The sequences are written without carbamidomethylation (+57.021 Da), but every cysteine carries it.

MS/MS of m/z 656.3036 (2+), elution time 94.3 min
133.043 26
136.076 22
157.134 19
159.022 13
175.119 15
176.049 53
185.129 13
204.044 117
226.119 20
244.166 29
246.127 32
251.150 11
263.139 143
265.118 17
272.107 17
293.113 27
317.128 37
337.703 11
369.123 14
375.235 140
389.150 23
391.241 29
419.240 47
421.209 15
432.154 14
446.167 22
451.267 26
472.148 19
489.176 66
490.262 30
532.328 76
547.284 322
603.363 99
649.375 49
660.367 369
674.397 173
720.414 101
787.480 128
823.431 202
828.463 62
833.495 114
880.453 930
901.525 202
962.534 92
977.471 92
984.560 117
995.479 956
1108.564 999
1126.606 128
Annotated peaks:
- 133.043: immonium C(cam)
- 136.076: immonium Y
- 175.119: y1
- 176.049: a1
- 204.044: b1
- 317.128: b2
- 375.235: y3
- 432.154: b3
- 489.176: b4
- 490.262: y4
- 547.284: y5
- 660.367: y6
- 823.431: y7
- 880.453: y8
- 977.471: y9-H2O
- 995.479: y9
- 1108.564: y10
Suggested sequence: (+43.01)-CLDGYIGDSIR [good]
Mods: carbamylation on the N-terminus | Calculated monoisotopic mass: 1310.5925 Da | Mass error: +0.1 ppm | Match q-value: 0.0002 | Source protein: Laminin subunit alpha-4 (LAMA4, Q16363) | Location: 113-123 | Protein's organism: Homo sapiens | Observed mass: 1310.593 Da | Residues the ladder does not order: S9-I10

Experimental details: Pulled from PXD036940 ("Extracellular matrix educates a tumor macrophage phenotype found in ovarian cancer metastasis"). The sample comes from Homo sapiens. Sample conditions: clinical group: ovarian cancer metastasis; extract: ECM enrichment, urea solubilization, trypsin digest. Proteins were proteolysed with trypsin. MS instrument: Q Exactive.